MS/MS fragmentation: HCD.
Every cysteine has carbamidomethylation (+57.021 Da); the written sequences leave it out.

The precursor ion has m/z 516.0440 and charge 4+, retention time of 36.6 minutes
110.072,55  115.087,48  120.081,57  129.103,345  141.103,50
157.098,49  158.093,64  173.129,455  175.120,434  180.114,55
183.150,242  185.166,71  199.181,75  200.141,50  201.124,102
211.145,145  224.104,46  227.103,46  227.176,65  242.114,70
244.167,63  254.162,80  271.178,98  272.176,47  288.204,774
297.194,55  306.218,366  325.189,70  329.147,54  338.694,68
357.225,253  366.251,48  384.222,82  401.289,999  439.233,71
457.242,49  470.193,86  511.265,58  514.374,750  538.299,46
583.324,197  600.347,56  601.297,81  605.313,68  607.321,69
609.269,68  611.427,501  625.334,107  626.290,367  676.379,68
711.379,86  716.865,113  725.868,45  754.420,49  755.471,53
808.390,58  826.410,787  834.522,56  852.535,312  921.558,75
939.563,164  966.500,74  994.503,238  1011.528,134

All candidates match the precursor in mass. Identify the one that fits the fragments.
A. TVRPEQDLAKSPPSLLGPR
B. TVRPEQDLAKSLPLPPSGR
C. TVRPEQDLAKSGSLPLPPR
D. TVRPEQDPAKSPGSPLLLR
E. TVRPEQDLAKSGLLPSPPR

The peptide is TVRPEQDPAKSPGSPLLLR (D). Ion types: b and y; matched: 7 for A, 6 for B, 8 for C, 16 for D and 7 for E.

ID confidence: 99%
Fragment annotation: {"401.289": "y3", "826.410": "b7", "288.204": "y2", "514.374": "y4", "611.427": "y5", "173.129": "a2", "175.120": "y1", "306.218": "y5^2+", "852.535": "y8", "357.225": "b3", "183.150": "int PL-CO", "994.503": "b9", "583.324": "b5", "939.563": "y9", "211.145": "int PL", "716.865": "b14-H2O^2+", "201.124": "b2", "271.178": "y2-NH3", "470.193": "int PEQD", "711.379": "b6", "254.162": "int RP", "199.181": "int LL-CO", "921.558": "y9-H2O", "966.500": "a9", "242.114": "int SPG", "605.313": "b11^2+", "227.176": "int LL", "158.093": "y1-NH3", "511.265": "int RPEQ", "808.390": "b7-H2O", "834.522": "y8-H2O", "297.194": "int PAK", "329.147": "int SPGS", "200.141": "int AK", "538.299": "int PAKSPG", "227.103": "int PE", "224.104": "int SPG-H2O", "725.868": "b14^2+"}